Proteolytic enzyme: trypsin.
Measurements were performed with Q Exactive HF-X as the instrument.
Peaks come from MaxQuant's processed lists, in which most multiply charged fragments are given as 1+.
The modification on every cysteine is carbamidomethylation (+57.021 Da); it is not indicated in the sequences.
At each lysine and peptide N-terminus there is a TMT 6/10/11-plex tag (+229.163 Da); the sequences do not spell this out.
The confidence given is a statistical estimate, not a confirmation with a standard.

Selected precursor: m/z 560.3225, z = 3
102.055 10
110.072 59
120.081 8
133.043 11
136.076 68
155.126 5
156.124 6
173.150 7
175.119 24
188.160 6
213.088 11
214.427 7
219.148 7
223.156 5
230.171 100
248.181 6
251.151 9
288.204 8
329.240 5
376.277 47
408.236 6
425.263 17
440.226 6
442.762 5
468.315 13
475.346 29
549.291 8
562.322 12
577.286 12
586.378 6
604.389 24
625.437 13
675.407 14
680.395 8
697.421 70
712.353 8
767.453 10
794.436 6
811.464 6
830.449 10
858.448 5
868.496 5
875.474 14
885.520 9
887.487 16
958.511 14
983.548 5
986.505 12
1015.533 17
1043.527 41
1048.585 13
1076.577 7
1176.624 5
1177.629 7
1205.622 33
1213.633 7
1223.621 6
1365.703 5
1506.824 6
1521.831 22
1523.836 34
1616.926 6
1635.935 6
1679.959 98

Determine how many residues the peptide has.
10 amino acid residues.

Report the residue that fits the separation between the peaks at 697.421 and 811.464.
A gap of 114.043 fits asparagine (N), residue mass 114.043.

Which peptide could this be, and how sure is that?
VRPDNTYEVK
Reliability: 99%

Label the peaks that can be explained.
102.06 -> immonium E, 136.08 -> immonium Y, 230.17 -> tag ion, 329.24 -> b1+, 376.28 -> y1+, 468.32 -> b2-NH3+, 475.35 -> y2+, 549.29 -> y7++, 586.38 -> y3-H2O+, 604.39 -> y3+, 680.40 -> b4-NH3+, 697.42 -> b4+, 767.45 -> y4+, 794.44 -> b5-NH3+, 811.46 -> b5+, 868.50 -> y5+, 1176.62 -> y8-H2O+, 1177.63 -> y8-H2O+ iso1

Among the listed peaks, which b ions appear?
b1, b4 and b5.